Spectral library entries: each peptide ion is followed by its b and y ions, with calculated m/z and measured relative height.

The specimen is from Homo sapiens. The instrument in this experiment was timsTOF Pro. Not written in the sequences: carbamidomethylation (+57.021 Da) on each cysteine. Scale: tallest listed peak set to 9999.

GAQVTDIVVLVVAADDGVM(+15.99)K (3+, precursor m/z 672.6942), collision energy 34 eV
    (294.148, 2937) y(2)
    (356.193, 3916) b(4)
    (393.217, 3496) y(3)
    (450.238, 6293) y(4)
    (565.265, 9999) y(5)
    (572.267, 1609) b(6)
    (680.292, 3286) y(6)
    (685.352, 5102) b(7)
    (751.329, 5102) y(7)
    (784.420, 3286) b(8)
    (822.366, 4965) y(8)
    (883.488, 3217) b(9)
    (921.435, 3076) y(9)
    (1020.503, 1748) y(10)
    (1232.656, 769) y(12)

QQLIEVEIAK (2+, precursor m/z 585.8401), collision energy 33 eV
    (331.234, 4711) y(3)
    (460.277, 9999) y(4)
    (559.345, 3217) y(5)
    (688.388, 4941) y(6)
    (711.404, 5170) b(6)
    (801.472, 5170) y(7)
    (840.446, 6093) b(7)
    (914.556, 1265) y(8)

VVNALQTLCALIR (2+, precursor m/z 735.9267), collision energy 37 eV
    (199.144, 4338) b(2)
    (288.203, 1626) y(2)
    (313.187, 5781) b(3)
    (384.224, 3071) b(4)
    (401.287, 5361) y(3)
    (472.324, 4397) y(4)
    (497.308, 783) b(5)
    (625.367, 6323) b(6)
    (632.355, 2951) y(5)
    (726.414, 4096) b(7)
    (745.439, 5239) y(6)
    (839.499, 602) b(8)
    (846.487, 9999) y(7)
    (974.545, 5122) y(8)
    (1087.629, 2289) y(9)
    (1158.666, 3916) y(10)
    (1272.709, 602) y(11)

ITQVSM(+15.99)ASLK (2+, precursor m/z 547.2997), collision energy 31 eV
    (215.139, 1798) b(2)
    (260.197, 2302) y(2)
    (343.198, 6113) b(3)
    (347.229, 3813) y(3)
    (418.266, 8490) y(4)
    (529.298, 3884) b(5)
    (565.301, 4316) y(5)
    (652.333, 9999) y(6)
    (751.402, 5395) y(7)
    (834.403, 863) b(8)
    (879.460, 3525) y(8)
    (980.508, 3452) y(9)

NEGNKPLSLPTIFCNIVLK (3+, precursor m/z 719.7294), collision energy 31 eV
    (244.093, 4680) b(2)
    (260.197, 4231) y(2)
    (301.114, 8783) b(3)
    (359.265, 3076) y(3)
    (415.157, 4680) b(4)
    (420.714, 4936) b(8)^2+
    (447.249, 3845) y(7)^2+
    (472.349, 3718) y(4)
    (477.256, 7436) b(9)^2+
    (525.783, 5898) b(10)^2+
    (543.252, 3398) b(5)
    (554.315, 5190) y(9)^2+
    (576.306, 897) b(11)^2+
    (586.392, 2693) y(5)
    (602.842, 9999) y(10)^2+
    (632.848, 4038) b(12)^2+
    (640.305, 1666) b(6)
    (659.384, 2885) y(11)^2+
    (706.383, 3012) b(13)^2+
    (746.423, 6601) y(6)
    (753.389, 3718) b(7)
    (840.421, 3332) b(8)
    (872.016, 3462) y(15)^2+
    (893.491, 6347) y(7)
    (899.961, 1666) b(16)^2+
    (949.496, 2629) b(17)^2+
    (953.505, 6088) b(9)
    (957.548, 4101) y(17)^2+
    (1006.575, 2629) y(8)
    (1022.069, 4101) y(18)^2+
    (1107.623, 2756) y(9)
    (1151.605, 1922) b(11)
    (1204.676, 2756) y(10)

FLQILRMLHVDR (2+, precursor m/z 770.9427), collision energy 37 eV
    (261.160, 4375) b(2)
    (389.214, 2500) y(3)
    (389.218, 9999) b(3)
    (770.398, 6606) y(6)
    (771.488, 2322) b(6)
    (1152.667, 5893) y(9)
    (1152.671, 982) b(9)

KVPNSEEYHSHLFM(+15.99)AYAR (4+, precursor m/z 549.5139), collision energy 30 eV
    (246.156, 3650) y(2)
    (387.684, 5253) y(6)^2+
    (409.219, 4599) y(3)
    (439.266, 4013) b(4)
    (444.226, 5180) y(7)^2+
    (480.257, 8393) y(4)
    (526.298, 2700) b(5)
    (556.271, 2993) y(9)^2+
    (624.801, 949) y(10)^2+
    (627.292, 8173) y(5)
    (654.802, 8832) b(11)^2+
    (655.341, 730) b(6)
    (706.332, 730) y(11)^2+
    (711.344, 7079) b(12)^2+
    (770.854, 4599) y(12)^2+
    (774.360, 1022) y(6)
    (784.384, 1022) b(7)
    (878.891, 9999) y(14)^2+
    (887.444, 7446) y(7)
    (935.912, 4160) y(15)^2+
    (984.439, 1678) y(16)^2+
    (1024.503, 1678) y(8)
    (1111.535, 2920) y(9)

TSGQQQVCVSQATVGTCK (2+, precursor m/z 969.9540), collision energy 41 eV
    (307.143, 4465) y(2)
    (374.167, 8124) b(4)
    (408.191, 4106) y(3)
    (465.213, 6874) y(4)
    (502.226, 3393) b(5)
    (630.284, 4821) b(6)
    (665.329, 9999) y(6)
    (729.353, 5268) b(7)
    (736.366, 8124) y(7)
    (864.424, 2678) y(8)
    (889.383, 2856) b(8)
    (951.456, 3928) y(9)
    (988.452, 1875) b(9)
    (1050.525, 2322) y(10)
    (1075.484, 2142) b(10)
    (1210.555, 3125) y(11)
    (1309.624, 2590) y(12)
    (1474.695, 3750) b(14)

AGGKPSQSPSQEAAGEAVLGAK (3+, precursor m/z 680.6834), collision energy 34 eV
    (314.182, 4875) b(4)
    (357.182, 5952) b(8)^2+
    (388.255, 3967) y(4)
    (405.709, 8100) b(9)^2+
    (411.235, 4050) b(5)
    (449.225, 4296) b(10)^2+
    (487.324, 5952) y(5)
    (498.267, 2976) b(6)
    (513.254, 4875) b(11)^2+
    (558.361, 4875) y(6)
    (572.304, 5122) y(12)^2+
    (577.775, 8925) b(12)^2+
    (613.294, 5039) b(13)^2+
    (615.820, 5122) y(13)^2+
    (626.326, 4711) b(7)
    (648.813, 3305) b(14)^2+
    (664.346, 3056) y(14)^2+
    (677.323, 5039) b(15)^2+
    (687.404, 1736) y(7)
    (713.358, 7109) b(8)
    (741.845, 3471) b(16)^2+
    (744.425, 9999) y(8)
    (810.410, 2231) b(9)
    (815.462, 9667) y(9)
    (886.499, 4792) y(10)
    (897.442, 2893) b(10)
    (1015.542, 1736) y(11)
    (1025.501, 4958) b(11)
    (1154.544, 992) b(12)
    (1230.632, 1900) y(13)